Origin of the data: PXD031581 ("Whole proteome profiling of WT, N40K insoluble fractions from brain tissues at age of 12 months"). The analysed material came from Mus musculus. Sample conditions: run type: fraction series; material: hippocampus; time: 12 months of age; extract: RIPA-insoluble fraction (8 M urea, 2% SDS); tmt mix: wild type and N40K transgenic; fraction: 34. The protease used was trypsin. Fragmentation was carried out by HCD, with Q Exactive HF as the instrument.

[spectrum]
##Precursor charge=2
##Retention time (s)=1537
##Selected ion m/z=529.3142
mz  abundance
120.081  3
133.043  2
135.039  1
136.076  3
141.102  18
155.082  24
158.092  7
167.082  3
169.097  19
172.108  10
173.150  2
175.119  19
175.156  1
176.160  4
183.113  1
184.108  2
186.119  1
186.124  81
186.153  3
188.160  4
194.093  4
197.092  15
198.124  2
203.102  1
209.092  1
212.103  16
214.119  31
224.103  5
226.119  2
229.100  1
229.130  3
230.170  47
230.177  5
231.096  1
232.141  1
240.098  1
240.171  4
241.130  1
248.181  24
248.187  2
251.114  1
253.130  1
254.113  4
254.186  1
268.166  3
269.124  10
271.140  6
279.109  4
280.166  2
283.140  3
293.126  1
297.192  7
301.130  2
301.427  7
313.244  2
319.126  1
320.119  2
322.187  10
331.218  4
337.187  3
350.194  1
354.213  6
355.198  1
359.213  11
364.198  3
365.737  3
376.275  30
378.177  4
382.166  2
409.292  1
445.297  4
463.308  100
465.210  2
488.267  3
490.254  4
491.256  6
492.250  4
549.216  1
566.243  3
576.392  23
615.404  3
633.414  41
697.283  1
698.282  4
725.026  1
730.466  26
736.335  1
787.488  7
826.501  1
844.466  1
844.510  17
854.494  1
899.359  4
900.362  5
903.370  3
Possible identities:
- NVGGPGLSK(tmt) (99%)
Modifications: a TMT 6/10/11-plex tag on K9
Chemical formula: C43[13C]4H81N12[15N]O14
Precursor mass error: +0.8 ppm
Share of listed intensity explained: 63%
Cleavages seen: 7 of 8
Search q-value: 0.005
Protein match: Purine-rich element-binding protein gamma (Purg, Q8R4E6)
Observed mass: 1056.614 Da
Stretches of unproven order: N1-V2
Fragment annotation: internal-GP at 155.082, a2 at 186.124, b2-NH3 at 197.092, internal-GGP at 212.103, b2 at 214.119, tag ion at 230.170, b3-H2O at 253.130, b3-NH3 at 254.113, internal-PGL at 268.166, internal-GGPG at 269.124, b3 at 271.140, internal-PGLS at 355.198, y5(2+) at 365.737, y1 at 376.275, y2-H2O at 445.297, y2 at 463.308, b6-NH3 at 465.210, y3 at 576.392, y4-H2O at 615.404, y4 at 633.414, y5 at 730.466, y6 at 787.488, y7-H2O at 826.501, y7 at 844.510